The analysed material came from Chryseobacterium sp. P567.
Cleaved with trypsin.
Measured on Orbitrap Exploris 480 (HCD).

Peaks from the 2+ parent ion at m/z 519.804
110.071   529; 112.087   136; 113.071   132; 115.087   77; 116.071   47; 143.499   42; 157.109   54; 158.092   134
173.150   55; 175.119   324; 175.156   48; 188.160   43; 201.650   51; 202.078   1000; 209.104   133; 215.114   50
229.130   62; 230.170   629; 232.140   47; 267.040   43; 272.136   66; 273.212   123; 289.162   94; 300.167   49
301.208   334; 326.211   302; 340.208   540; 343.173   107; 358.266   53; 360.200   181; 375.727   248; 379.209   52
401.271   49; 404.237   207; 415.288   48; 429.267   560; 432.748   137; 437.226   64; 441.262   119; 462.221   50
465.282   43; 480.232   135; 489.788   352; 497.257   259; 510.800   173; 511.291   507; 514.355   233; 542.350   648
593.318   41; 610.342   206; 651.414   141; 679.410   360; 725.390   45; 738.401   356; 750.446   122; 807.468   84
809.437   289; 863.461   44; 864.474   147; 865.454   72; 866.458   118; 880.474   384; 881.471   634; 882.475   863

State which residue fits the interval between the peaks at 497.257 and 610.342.
Observed 113.085, residue mass 113.084, matched to leucine or isoleucine (L/I).

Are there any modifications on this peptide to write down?
Yes, it is modified: a TMT 6/10/11-plex tag on the N-terminus.

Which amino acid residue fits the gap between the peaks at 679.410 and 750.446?
Taking the difference yields 71.036, in agreement with alanine (A), residue mass 71.037.

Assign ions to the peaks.
ion	m/z
y1	175.12
y2	232.14
y3	289.16
y4	360.20
y5	497.26
y6	610.34
y7	738.40
b1	301.21
b2	429.27
b3	542.35
b4	679.41
b4^2+	340.21
b5	750.45
b5^2+	375.73
b6	807.47
b6^2+	404.24
b7^2+	432.75
y1-H2O	157.11
y1-NH3	158.09
y2-NH3	215.11
y3-NH3	272.14
y4-NH3	343.17
y5-NH3	480.23
y6-NH3	593.32
a1	273.21
a2	401.27
a3	514.36
a4	651.41
parent-H2O^2+	510.80
parent-NH3^2+	511.29
internal HA	209.10
internal QIH	379.21
immonium H	110.07
immonium R-NH3	112.09
intact tag	230.17

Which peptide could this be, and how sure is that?
[TMT6plex]-AQIHAGGR
Posterior probability: 99%